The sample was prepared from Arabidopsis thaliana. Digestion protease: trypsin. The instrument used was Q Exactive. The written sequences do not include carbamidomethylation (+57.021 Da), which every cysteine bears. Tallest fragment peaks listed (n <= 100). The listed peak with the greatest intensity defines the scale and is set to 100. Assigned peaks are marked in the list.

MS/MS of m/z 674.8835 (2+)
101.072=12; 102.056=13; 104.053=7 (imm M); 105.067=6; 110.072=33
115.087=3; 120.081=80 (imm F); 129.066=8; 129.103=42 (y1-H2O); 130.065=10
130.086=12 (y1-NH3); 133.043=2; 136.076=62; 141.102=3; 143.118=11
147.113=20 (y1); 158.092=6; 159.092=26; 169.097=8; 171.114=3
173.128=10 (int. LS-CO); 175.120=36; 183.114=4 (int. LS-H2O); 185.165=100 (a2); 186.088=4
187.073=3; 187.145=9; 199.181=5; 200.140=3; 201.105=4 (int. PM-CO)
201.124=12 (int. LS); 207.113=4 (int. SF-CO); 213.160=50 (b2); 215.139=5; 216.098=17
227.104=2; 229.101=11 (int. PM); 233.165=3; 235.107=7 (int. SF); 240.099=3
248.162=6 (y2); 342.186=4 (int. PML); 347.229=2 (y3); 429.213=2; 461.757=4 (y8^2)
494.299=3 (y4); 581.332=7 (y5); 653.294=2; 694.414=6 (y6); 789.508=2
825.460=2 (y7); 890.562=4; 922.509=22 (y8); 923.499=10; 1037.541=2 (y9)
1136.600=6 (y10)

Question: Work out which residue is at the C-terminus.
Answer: Lysine, i.e. K.

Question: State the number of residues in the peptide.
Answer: Its length is 12 residues.

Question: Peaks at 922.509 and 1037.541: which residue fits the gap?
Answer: Delta = 115.032; match: aspartate (D) (residue mass 115.027).

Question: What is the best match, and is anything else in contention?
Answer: LVVDPMLSFVTK [very high, 99%]